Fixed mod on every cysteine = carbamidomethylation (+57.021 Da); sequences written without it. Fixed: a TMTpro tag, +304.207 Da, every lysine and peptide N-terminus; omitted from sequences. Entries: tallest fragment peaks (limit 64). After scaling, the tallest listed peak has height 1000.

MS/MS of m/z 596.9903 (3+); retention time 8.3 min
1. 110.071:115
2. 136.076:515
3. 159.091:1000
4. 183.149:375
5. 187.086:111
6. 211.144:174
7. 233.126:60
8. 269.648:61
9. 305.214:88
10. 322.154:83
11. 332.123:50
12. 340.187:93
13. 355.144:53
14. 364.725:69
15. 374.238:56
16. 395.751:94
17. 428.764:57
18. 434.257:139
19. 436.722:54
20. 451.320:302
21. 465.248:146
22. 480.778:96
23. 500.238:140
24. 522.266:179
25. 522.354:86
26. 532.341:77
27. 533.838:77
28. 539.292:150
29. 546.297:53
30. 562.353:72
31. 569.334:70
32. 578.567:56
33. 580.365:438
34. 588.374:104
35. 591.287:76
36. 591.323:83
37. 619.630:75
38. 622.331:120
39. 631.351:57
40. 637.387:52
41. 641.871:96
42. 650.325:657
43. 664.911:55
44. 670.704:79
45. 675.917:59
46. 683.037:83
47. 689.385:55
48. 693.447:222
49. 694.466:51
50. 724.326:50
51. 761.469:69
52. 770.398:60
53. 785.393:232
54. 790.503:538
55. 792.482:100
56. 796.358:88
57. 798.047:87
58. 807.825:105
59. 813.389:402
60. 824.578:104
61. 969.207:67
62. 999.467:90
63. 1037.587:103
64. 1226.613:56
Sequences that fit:
1. CGQYWPLEK [near certain, 99%]
Theoretical neutral mass: 1787.9526 Da; Intensity explained: 63%; Bond coverage: 8 of 8; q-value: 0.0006; Species: Homo sapiens; Measured neutral mass: 1787.949 Da
Fragment assignments:
159.091  Imm-W
650.325  b3
790.503  y4
136.076  Imm-Y
580.365  y2
813.389  b4
183.149  int. PL-CO
451.320  y1
785.393  a4
693.447  y3
522.266  b2
211.144  int. PL
465.248  b1
622.331  a3
395.751  y4^2+
340.187  int. PLE
999.467  b5
796.358  b4-NH3
305.214  tag ion
562.353  y2-H2O

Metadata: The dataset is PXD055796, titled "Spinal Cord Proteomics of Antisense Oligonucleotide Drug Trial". Source organism: Homo sapiens. Sample conditions: run type: fraction series; material: spinal cord tissue; extract: high-pH reversed-phase peptide fraction; fraction: 05. The proteins were cleaved with trypsin. Fragment spectra were generated by HCD and measured on Orbitrap Astral.